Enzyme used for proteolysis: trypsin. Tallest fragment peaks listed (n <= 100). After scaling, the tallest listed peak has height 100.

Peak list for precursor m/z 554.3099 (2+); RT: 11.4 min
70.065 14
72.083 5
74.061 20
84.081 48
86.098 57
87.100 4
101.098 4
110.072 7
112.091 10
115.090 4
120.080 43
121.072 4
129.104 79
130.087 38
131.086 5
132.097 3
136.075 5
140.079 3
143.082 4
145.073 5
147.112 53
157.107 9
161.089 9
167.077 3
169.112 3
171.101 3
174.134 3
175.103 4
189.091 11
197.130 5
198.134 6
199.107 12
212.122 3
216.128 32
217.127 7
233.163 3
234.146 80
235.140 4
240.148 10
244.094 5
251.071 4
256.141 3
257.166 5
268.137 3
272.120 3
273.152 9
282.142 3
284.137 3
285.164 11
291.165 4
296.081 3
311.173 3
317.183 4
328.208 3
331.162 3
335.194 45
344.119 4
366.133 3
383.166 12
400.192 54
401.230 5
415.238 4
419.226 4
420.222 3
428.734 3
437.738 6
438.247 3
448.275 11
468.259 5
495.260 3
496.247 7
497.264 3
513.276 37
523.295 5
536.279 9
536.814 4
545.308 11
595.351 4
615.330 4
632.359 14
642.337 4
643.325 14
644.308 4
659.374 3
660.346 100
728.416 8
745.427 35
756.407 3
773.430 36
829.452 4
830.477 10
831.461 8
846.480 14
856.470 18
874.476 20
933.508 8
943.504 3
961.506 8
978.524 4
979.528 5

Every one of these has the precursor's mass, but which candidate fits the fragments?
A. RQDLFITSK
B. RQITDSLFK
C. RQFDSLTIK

It's A: RQDLFITSK.

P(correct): 99%
Fragment assignments: T immonium (74.061); K-NH3 immonium (84.081); L/I immonium (86.098); L/I immonium+i (87.100); F immonium (120.080); y1-H2O (129.104); y1-NH3 (130.087); y1 (147.112); y2-H2O (216.128); y2 (234.146); int QD (244.094); a2 (257.166); b2-NH3 (268.137); b2 (285.164); y3-H2O (317.183); y3 (335.194); b3-NH3 (383.166); b3 (400.192); b7-H2O²⁺ (428.734); b7²⁺ (437.738); b7²⁺+i (438.247); y4 (448.275); b4-H2O (495.260); b4-NH3 (496.247); b4 (513.276); p-H2O²⁺ (545.308); y5 (595.351); a5 (632.359); b5-H2O (642.337); b5-NH3 (643.325); b5 (660.346); a6 (745.427); b6-NH3 (756.407); b6 (773.430); a7 (846.480); b7-H2O (856.470); b7 (874.476); y8-H2O (933.508); b8-H2O (943.504); b8 (961.506)